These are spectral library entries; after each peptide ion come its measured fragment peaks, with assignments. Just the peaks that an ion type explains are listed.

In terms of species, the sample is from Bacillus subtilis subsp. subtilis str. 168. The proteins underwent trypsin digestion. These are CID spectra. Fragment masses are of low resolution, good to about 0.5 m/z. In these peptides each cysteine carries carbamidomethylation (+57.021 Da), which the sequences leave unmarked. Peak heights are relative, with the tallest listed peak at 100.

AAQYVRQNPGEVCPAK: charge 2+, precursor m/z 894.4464
315.27	23	y3
457.25	10	y4-H2O
475.24	25	y4
476.37	8	y4 13C
515.28	5	b5-H2O
533.36	5	b5
543.31	8	b10^2
574.41	16	y5
575.40	6	y5 13C
607.96	16	b11^2
689.38	11	b6
703.40	6	y6
817.47	19	b7
818.54	6	b7 13C
823.66	9	y14^2
840.57	7	y8-NH3
857.51	59	y8
858.54	30	y8 13C
914.50	5	b8-NH3
931.59	100	b8
932.55	38	b8 13C
971.67	12	y9
1085.69	12	b10
1086.64	5	b10 13C
1099.69	6	y10
1197.74	7	b11-NH3
1214.68	77	b11
1215.69	27	b11 13C
1255.80	10	y11
1256.72	6	y11 13C
1285.82	6	a12
1313.75	71	b12
1314.82	37	b12 13C
1354.86	7	y12
1473.80	66	b13
1474.81	53	b13 13C
1642.00	6	b15
1642.92	5	b15 13C
Posterior probability: 99%

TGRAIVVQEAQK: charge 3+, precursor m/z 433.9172
130.11	3	y1-NH3
147.15	7	y1
258.20	5	y2-NH3
275.18	4	y2
299.77	40	b6^2
302.17	14	y5^2
340.21	17	b7-H2O^2
346.23	19	y3
349.17	56	b7^2
351.78	59	y6^2
401.23	11	y7^2
413.37	44	b8^2
475.26	53	y4
476.33	10	y4 13C
477.77	21	b9^2
499.29	27	b5
500.37	4	b5 13C
513.43	18	b10^2
571.46	6	y10^2
577.46	56	b11^2
586.34	15	y5-NH3
587.33	4	y5-NH3 13C
598.40	73	b6
599.43	25	b6 13C
603.34	100	y5
604.33	22	y5 13C
697.46	17	b7
698.54	5	b7 13C
702.49	43	y6
703.40	8	y6 13C
801.52	4	y7
Posterior probability: 99%

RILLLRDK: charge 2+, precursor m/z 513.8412
440.96	100	b7^2
496.19	11	b4
504.71	51	precursor-H2O^2
Posterior probability: 95%

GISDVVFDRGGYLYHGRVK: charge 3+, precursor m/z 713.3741
459.29	11	y4
553.38	17	b6-H2O
589.42	24	y15^3
596.37	20	y5
597.45	10	y5 13C
653.61	40	y11^2
759.48	16	y6
784.67	48	y13^2
833.83	51	y14^2
840.60	11	b15^2
883.76	48	y15^2
941.03	14	y16^2
984.75	100	y17^2
996.74	8	b18^2
Posterior probability: 99%